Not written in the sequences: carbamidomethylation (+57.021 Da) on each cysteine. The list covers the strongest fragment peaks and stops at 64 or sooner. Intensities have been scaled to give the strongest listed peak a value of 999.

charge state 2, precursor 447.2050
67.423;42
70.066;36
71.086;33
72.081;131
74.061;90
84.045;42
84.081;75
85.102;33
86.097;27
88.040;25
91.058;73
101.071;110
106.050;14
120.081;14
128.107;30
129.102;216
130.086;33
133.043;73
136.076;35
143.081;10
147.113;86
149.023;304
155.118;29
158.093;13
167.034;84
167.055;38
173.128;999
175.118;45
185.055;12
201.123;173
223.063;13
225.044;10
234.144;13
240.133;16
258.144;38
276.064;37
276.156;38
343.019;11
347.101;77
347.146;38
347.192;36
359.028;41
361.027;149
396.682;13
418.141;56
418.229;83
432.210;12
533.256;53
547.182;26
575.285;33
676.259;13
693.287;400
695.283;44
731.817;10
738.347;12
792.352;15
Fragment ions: 147.11 (y1 +K), 276.16 (y2 +E), 347.19 (y3 +A), 418.23 (y4 +A), 533.26 (y5 +D), 693.29 (y6 +C), 347.15 (y6++), 792.35 (y7 +V), 396.68 (y7++), 201.12 (b2 +TV), 129.10 (y1-H2O), 130.09 (y1-NH3), 258.14 (y2-H2O), 676.26 (y6-NH3), 74.06 (a1), 173.13 (a2), 143.08 (internal-AA), 276.06 (internal-CD), 347.10 (internal-CDA), 418.14 (internal-CDAA), 72.08 (Imm-V), 84.05 (Imm-E-H2O), 84.08 (Imm-K-NH3), 88.04 (Imm-D), 133.04 (Imm-C(cam))
Proposed sequence: TVCDAAEK
Certainty: very high, 99%
Chemical formula: C35H60N10O15S
Calculated mass: 892.3960 Da
Bonds covered: 7 of 7
Protein match: Perilipin-3 (PLIN3, O60664)
Protein's organism: Homo sapiens
Order taken from the database: none

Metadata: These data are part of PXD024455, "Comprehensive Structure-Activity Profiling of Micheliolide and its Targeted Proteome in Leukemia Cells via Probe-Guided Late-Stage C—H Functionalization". The biological material was derived from Homo sapiens. Recorded for this sample: strain: M9-ENL1; material: cell lysate; extract: neutravidin pull-down with biotinylated micheliolide probe. Digestion enzyme: trypsin. Fragmentation was carried out by HCD, with Q Exactive Plus as the instrument.